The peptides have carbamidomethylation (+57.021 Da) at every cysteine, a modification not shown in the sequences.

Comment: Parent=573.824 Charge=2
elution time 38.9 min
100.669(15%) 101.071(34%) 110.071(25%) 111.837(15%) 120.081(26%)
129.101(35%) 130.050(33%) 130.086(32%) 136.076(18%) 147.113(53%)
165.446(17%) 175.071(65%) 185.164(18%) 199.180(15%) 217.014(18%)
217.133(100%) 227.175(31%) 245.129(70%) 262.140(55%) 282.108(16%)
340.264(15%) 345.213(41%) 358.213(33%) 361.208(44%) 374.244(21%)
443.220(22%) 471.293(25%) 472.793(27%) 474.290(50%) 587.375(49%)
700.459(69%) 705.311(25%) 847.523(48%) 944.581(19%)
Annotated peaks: imm F (120.081), y1-H2O (129.101), y1-NH3 (130.086), y1 (147.113), a2 (175.071), int. IL-CO (199.180), int. PF-CO (217.133), int. IL (227.175), int. PF (245.129), y2 (262.140), b3-H2O (282.108), int. PFI (358.213), y3 (361.208), int. FIL (374.244), int. PFIL (471.293), y8 2+ (472.793), y4 (474.290), y5 (587.375), y6 (700.459), y7 (847.523), y8 (944.581)
Likeliest peptide: DSPFILLVDK (0.99)
Formula: C54H87N11O16 | Share of listed intensity explained: 75% | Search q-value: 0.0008 | Precursor neutral mass: 1145.633 Da | Termini: one end was not made by the enzyme | Order not shown by the fragments: D1-S2

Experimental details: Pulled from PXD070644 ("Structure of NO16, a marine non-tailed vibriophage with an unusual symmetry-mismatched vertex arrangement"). Organisms in this study: Vibrio anguillarum and Elsinorevirus NO16. Sample details: material: SDS-PAGE gel band (60 kDa) of purified phage preparation; extract: in-gel trypsin digestion. The protein sample was treated with trypsin for digestion. Acquisition details: instrument Orbitrap Exploris 240, fragmentation HCD.